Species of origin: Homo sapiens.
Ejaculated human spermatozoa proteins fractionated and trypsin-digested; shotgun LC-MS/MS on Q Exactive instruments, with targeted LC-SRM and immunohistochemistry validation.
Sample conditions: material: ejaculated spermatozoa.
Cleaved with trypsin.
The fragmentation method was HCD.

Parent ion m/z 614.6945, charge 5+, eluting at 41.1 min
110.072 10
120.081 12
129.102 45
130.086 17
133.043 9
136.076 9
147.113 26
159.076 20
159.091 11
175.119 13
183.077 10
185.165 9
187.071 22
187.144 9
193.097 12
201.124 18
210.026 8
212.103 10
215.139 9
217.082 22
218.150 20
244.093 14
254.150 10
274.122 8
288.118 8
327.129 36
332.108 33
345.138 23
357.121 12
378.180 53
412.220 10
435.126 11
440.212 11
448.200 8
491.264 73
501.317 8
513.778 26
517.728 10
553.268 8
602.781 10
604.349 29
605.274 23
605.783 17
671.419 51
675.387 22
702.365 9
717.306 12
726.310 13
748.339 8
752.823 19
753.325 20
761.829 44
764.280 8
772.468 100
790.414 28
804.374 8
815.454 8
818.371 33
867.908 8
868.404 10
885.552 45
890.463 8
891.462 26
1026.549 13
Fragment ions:
147.11	y1
218.15	y2
378.18	y3
491.26	y4
604.35	y5
675.39	y6
790.41	y7
891.46	y8
517.73	b8²⁺
602.78	b10²⁺
726.31	b12²⁺
761.83	b13²⁺
818.37	b14²⁺
867.91	b15²⁺
129.10	y1-H2O
130.09	y1-NH3
201.12	y2-NH3
717.31	b12-H2O²⁺
752.82	b13-H2O²⁺
288.12	int(TDA)
332.11	int(TDD)
110.07	imm(H)
133.04	imm(C(cam))
753.33	b13-H2O²⁺ M+1
868.40	b15²⁺ M+1
Top candidate: LKEN(deam)NHC(cam)HVAC(cam)SALVTDDLTDAIIC(cam)AK
Confidence: weak
Close rivals: LKENN(deam)HC(cam)HVAC(cam)SALVTDDLTDAIIC(cam)AK - weak
Neutral mass: 3068.436 Da